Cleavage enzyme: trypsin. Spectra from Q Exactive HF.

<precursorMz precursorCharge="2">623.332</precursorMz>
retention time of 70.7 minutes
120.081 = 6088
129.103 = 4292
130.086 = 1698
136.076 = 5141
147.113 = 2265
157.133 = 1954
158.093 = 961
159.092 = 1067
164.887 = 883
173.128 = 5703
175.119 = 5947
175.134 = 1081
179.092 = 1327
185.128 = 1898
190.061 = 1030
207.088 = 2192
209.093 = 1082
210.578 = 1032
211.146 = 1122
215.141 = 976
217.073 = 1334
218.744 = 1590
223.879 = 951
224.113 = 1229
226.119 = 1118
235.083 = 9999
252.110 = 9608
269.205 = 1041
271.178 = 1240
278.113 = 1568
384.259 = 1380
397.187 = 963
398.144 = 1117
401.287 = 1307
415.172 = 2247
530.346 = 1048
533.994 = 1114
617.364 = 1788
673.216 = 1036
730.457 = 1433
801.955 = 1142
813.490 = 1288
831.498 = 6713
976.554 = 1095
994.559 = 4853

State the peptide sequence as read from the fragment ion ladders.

A precursor at m/z 623.332 with charge 2+ means a neutral mass of 1244.649 Da.

For the y series, read from the C-terminus and start from water plus a proton (19.018):
y1 175.119: +156.101 = R
y3 401.287: +226.168 = a mass that would fit L/I + L/I
y5 617.364: +216.077 = possibly D + T, or E + S
y6 730.457: +113.093 = L/I
y7 831.498: +101.041 = T
y8 994.559: +163.061 = Y
From: last y ion; to: whole peptide (MH+); difference: 251.10 = possibly H + N

b-ion series, N-terminus onward, starting at 1.007 (a proton):
b2 252.110: +251.103 = possibly H + N
b3 415.172: +163.062 = Y

That gives (251.103 Da)YTL(216.077 Da)(226.168 Da)R; these steps do not settle the rest. I and L are not distinguished.

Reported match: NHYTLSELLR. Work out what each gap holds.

- NH: calculated 251.102, observed 251.103
- SE: calculated 216.075, observed 216.077
- LL: calculated 226.168, observed 226.168
Calculated mass 1244.651 Da; observed 1244.649 Da.

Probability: 99%
Assigned peaks: 136.076 Imm-Y; 158.093 y1-NH3; 175.119 y1; 215.141 internal-TL; 224.113 a2; 235.083 b2-NH3; 252.110 b2; 271.178 y2-NH3; 384.259 y3-NH3; 398.144 b3-NH3; 401.287 y3; 415.172 b3; 617.364 y5; 730.457 y6; 813.490 y7-H2O; 831.498 y7; 976.554 y8-H2O; 994.559 y8